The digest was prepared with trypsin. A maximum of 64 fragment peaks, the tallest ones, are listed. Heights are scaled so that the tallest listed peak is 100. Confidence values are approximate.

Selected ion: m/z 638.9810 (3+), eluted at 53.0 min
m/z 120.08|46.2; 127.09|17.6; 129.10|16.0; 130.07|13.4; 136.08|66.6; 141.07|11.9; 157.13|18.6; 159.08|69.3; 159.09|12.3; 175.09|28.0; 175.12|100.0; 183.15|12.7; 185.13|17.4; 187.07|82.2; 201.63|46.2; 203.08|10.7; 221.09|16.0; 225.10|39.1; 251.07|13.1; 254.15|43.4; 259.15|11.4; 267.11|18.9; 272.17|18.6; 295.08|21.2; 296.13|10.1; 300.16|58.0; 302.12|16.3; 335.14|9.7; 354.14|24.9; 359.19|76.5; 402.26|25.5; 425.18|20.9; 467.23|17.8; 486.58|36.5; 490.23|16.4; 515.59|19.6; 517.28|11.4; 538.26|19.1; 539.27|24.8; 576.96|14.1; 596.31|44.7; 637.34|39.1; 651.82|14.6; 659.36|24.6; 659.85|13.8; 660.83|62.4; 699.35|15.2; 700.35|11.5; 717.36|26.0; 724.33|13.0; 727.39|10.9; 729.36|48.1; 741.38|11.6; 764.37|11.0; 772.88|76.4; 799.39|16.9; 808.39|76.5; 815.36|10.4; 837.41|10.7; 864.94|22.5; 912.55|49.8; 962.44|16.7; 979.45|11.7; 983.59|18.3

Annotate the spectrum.
175.12  y1+
402.26  y3+
201.63  y3++
517.28  y4+
259.15  y4++
717.36  y6+
359.19  y6++
979.45  y8+
490.23  y8++
596.31  y10++
660.83  y11++
729.36  y12++
772.88  y13++
808.39  y14++
539.27  y14+++
864.94  y15++
576.96  y15+++
187.07  b2+
300.16  b3+
724.33  b7+
837.41  b8+
699.35  y6-H2O+
815.36  y7-NH3+
962.44  y8-NH3+
651.82  y11-H2O++
764.37  y13-NH3++
799.39  y14-H2O++
159.08  a2+
157.13  AL-CO internal
185.13  AL internal
225.10  SH internal
267.11  HE internal
296.13  ASH internal
354.14  SHE internal
425.18  ASHE internal
467.23  SHEL internal
120.08  immonium F

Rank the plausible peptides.
DALASHELVFDAEDARR (prob. 99%)